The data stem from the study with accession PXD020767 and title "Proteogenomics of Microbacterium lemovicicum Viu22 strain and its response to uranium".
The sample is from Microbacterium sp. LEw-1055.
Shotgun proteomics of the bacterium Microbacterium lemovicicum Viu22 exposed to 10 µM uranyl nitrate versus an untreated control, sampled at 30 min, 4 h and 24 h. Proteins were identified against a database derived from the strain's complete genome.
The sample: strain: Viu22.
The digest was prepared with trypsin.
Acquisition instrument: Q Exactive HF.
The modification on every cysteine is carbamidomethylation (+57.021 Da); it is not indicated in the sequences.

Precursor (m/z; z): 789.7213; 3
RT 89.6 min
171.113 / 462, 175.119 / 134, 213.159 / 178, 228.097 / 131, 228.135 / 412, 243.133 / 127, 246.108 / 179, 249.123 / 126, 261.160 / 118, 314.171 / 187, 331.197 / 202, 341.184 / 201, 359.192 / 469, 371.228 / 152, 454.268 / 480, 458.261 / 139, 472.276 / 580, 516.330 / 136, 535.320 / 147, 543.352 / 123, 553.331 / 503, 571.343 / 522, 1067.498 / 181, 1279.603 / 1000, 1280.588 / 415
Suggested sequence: AVGADTFIEALPDGYDTDVNKR (probable)
Chemical formula: C103H159N27O37
Theoretical neutral mass: 2366.1390 Da
Share of listed intensity explained: 34%
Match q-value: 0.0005
Measured neutral mass: 2366.142 Da
Order taken from the database: A1-V2, A4-L11, P12-D13, G14-D18, V19-K21
Assigned peaks: [(171.113, "b2"), (175.119, "y1"), (228.135, "b3"), (314.171, "IEA internal"), (516.330, "y4"), (1067.498, "y9"), (1279.603, "y11")]